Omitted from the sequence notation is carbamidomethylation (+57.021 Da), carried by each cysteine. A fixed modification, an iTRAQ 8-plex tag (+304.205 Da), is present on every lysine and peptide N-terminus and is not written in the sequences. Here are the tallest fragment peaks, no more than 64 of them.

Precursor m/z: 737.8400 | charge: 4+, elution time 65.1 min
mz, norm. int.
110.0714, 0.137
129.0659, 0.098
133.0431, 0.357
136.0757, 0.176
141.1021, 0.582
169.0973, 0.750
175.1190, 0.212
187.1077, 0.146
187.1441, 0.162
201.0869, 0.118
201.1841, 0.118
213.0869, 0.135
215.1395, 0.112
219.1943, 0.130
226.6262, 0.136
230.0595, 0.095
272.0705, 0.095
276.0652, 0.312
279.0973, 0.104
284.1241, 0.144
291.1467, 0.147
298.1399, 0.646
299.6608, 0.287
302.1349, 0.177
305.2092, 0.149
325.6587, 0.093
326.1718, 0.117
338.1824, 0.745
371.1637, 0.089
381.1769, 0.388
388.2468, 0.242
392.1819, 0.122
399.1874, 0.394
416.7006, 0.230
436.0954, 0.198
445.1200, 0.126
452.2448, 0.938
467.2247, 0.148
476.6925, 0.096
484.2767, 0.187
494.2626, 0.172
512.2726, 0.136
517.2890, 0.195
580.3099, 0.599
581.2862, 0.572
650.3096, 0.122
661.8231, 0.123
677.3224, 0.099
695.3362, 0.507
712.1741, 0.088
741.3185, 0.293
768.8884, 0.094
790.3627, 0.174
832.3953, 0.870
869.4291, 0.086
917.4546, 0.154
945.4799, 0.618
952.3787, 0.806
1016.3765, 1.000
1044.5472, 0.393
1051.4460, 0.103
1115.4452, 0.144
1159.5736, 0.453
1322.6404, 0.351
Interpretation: M(+15.99)ECCDVPAETLYDVLHDIEYR
Confidence: almost certain
Mods: oxidation on M1; Theoretical neutral mass: 2947.3345 Da; Backbone bonds with an ion: 16 of 20; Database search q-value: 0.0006; Protein match: StAR-related lipid transfer domain containing 10 (Stard10, Q5BJN1); Position in protein: 147-167
Marked peaks: 110.0714 H immonium, 133.0431 C(cam) immonium, 136.0757 Y immonium, 141.1021 int(PA-CO), 169.0973 int(PA), 175.1190 y1, 187.1441 int(TL-CO), 201.0869 int(AE), 215.1395 int(TL), 276.0652 int(CD), 279.0973 int(YD), 284.1241 int(AET-H2O), 298.1399 int(PAE), 302.1349 int(AET), 305.2092 whole tag, 338.1824 y2, 392.1819 int(LYD), 399.1874 int(PAET), 416.7006 y6 2+, 436.0954 int(CCD), 452.2448 b1, 467.2247 y3, 512.2726 int(PAETL), 517.2890 b2-CH4SO, 580.3099 y4, 581.2862 b2, 661.8231 y10 2+, 677.3224 y5-H2O, 695.3362 y5, 741.3185 b3, 768.8884 y12 2+, 832.3953 y6, 917.4546 y15 2+, 945.4799 y7, 952.3787 b5-CH4SO, 1016.3765 b5, 1044.5472 y8, 1051.4460 b6-CH4SO, 1115.4452 b6, 1159.5736 y9, 1322.6404 y10

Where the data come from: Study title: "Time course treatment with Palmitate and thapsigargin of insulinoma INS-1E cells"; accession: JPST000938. The sample was prepared from Rattus rattus. Sample details: material: INS-1E insulinoma cells; strain: INS-1E. Enzyme used for proteolysis: trypsin. MS/MS on LTQ Orbitrap Velos, fragmentation by HCD.